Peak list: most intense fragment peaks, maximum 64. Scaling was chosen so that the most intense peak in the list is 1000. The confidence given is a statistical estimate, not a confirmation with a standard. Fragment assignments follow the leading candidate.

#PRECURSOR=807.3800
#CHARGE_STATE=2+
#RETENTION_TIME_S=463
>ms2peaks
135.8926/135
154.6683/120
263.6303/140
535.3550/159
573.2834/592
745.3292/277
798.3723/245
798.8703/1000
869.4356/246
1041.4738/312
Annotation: y8 = 869.4356, y10 +GD = 1041.4738, b5 = 573.2834, b7 +GD = 745.3292, prec-H2O^2+ = 798.3723, prec-NH3^2+ = 798.8703
Call: RMVADGDEIGSHGNR
Est. probability: 0.60

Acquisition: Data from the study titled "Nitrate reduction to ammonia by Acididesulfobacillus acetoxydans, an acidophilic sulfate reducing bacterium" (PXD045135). Taxonomy: Acididesulfobacillus acetoxydans. Experimental condition: strain: DSM 29876; material: cells; medium: anoxic basal medium with glycerol and yeast extract; time: mid-exponential phase; treatment: nitrate as electron acceptor (20 mM nitrate). Proteins were digested with trypsin. Instrument and fragmentation method: Orbitrap Exploris 480, HCD.